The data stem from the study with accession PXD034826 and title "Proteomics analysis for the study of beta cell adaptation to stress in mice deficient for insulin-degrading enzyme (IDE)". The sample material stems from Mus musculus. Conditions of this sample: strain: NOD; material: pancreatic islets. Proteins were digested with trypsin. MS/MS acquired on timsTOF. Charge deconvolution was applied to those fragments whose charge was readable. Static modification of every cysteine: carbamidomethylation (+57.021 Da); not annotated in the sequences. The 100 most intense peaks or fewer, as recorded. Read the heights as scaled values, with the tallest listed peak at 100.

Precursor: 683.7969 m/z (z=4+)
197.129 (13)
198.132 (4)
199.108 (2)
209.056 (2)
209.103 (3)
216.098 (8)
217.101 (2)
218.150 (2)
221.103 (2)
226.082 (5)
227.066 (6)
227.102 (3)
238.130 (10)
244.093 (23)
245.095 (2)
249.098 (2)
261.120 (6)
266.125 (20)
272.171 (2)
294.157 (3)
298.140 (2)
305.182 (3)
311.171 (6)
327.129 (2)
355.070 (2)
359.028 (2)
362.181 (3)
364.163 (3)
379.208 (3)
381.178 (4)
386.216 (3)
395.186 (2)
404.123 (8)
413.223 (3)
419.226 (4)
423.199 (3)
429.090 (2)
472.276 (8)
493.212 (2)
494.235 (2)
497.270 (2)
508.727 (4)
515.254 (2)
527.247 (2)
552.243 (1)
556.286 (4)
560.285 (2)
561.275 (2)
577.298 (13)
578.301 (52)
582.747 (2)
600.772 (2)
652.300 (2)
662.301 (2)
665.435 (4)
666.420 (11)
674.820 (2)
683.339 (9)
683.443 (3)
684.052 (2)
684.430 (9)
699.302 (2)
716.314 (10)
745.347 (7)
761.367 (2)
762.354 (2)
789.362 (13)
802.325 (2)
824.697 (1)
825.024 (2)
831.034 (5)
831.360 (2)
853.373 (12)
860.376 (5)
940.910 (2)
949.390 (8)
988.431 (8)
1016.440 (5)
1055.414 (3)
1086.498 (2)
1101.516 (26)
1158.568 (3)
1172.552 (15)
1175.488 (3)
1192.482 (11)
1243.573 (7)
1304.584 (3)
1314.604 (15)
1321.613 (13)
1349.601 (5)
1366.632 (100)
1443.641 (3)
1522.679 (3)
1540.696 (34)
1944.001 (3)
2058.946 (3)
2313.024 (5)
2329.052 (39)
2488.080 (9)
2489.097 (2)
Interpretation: DQCPGDRPEHPEAGGIYHCHNSAK (prob. 99%)
Elemental formula: C112H166N38O39S2 | Precursor mass error: -1.1 ppm | Intensity explained: 31% | Bonds covered: 15 of 23 | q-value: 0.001 | Organism: Mus musculus | Measured neutral mass: 2731.158 Da | Residues the ladder does not order: D1-Q2, P4-E9, A23-K24
Assigned peaks:
216.098,a2
217.101,a2 isotope
218.150,y2
226.082,b2-H2O
227.066,b2-NH3
244.093,b2
245.095,b2 isotope
298.140,int PEA
305.182,y3
364.163,int PEH
404.123,b3
419.226,y4
508.727,y8 2+
556.286,y5
716.314,y6
802.325,b15 2+
853.373,y7
1016.440,y8
1055.414,b9
1192.482,b10
1243.573,y11
1314.604,y12
1443.641,y13
1522.679,y14-H2O
1540.696,y14
2329.052,y21